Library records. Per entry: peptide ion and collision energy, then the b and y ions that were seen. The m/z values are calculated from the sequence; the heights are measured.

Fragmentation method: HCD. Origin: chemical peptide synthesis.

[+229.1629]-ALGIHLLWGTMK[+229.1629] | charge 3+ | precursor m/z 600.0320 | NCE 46
301.207 : 8.00 <b_1> / 361.232 : 15.00 <b_5^2> / 376.276 : 13.00 <y_1> / 414.291 : 10.00 <b_2> / 471.313 : 77.98 <b_3> / 507.316 : 8.00 <y_2> / 584.397 : 100.00 <b_4> / 608.364 : 5.00 <y_3> / 665.385 : 14.00 <y_4> / 721.456 : 8.00 <b_5>
851.465 : 6.00 <y_5> / 964.549 : 2.00 <y_6>

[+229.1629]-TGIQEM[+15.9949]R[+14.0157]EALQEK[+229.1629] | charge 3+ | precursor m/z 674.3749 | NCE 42
331.218 : 40.99 <b_1> / 376.276 : 100.00 <y_1> / 388.239 : 56.98 <b_2> / 501.323 : 89.99 <b_3> / 505.318 : 73.00 <y_2> / 558.832 : 21.00 <y_7^2> / 629.382 : 85.01 <b_4> / 633.377 : 70.02 <y_3> / 746.461 : 37.99 <y_4> / 758.425 : 70.02 <b_5>
817.498 : 36.01 <y_5> / 946.541 : 21.00 <y_6> / 1645.842 : 23.00 <b_12>

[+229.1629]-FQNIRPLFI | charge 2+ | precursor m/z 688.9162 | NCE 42
132.102 : 4.00 <y_1> / 279.170 : 30.00 <y_2> / 377.239 : 40.99 <b_1> / 392.254 : 2.00 <y_3> / 444.766 : 32.01 <b_5^2> / 489.307 : 13.00 <y_4> / 493.293 : 5.00 <b_6^2> / 505.297 : 48.00 <b_2> / 549.835 : 8.00 <b_7^2> / 619.340 : 100.00 <b_3>
623.369 : 4.00 <b_8^2> / 645.408 : 12.00 <y_5> / 732.424 : 32.01 <b_4> / 758.492 : 7.00 <y_6> / 888.525 : 4.00 <b_5> / 1000.594 : 13.00 <y_8>

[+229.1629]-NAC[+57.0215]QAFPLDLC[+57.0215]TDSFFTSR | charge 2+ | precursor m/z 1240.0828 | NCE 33
175.119 : 8.00 <y_1> / 344.213 : 27.00 <b_1> / 363.199 : 9.00 <y_3> / 415.250 : 22.00 <b_2> / 510.267 : 7.00 <y_4> / 575.281 : 23.00 <b_3> / 657.336 : 4.00 <y_5> / 703.339 : 35.01 <b_4> / 744.367 : 71.00 <y_6> / 774.377 : 73.00 <b_5>
859.394 : 4.00 <y_7> / 921.445 : 100.00 <b_6> / 960.442 : 4.00 <y_8> / 1120.473 : 9.00 <y_9> / 1131.582 : 8.00 <b_8> / 1233.557 : 38.99 <y_10> / 1246.609 : 27.00 <b_9> / 1348.584 : 7.00 <y_11> / 1359.693 : 4.00 <b_10> / 1558.721 : 30.00 <y_13>
1705.789 : 6.00 <y_14>